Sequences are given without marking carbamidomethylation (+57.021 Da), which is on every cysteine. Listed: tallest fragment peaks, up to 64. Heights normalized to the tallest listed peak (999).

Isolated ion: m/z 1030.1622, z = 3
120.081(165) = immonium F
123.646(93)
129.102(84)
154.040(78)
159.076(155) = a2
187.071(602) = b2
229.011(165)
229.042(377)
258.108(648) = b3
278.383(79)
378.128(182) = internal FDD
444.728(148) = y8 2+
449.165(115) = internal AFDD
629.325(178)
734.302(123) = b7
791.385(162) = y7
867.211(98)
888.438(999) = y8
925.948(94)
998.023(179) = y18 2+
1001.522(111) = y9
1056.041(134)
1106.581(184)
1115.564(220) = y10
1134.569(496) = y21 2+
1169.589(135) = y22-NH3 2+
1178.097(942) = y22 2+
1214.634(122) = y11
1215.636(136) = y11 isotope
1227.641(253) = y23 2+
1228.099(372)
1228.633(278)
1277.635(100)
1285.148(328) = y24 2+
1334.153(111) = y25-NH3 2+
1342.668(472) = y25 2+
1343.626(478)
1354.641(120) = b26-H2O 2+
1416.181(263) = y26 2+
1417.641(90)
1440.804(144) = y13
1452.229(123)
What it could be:
1. DAAFDDVSGTDEGRPDLLVNLPGELESTR: 99%
Modified residues: none; Formula: C130H206N36O51; Precursor error: +0.5 ppm; Intensity explained: 71%; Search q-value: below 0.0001; Protein: Ribosomal protein S6 kinase delta-1 (RPS6KC1, Q96S38); Taxon: Homo sapiens; Residues the ladder does not order: D1-A2, G9-D11, E12-D16, G23-R29

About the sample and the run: The biological source of the sample is Homo sapiens. Conditions of this sample: material: frontal cortex; clinical group: Alzheimer's disease. The protease here was trypsin. Instrument: Orbitrap Eclipse (fragmentation by HCD).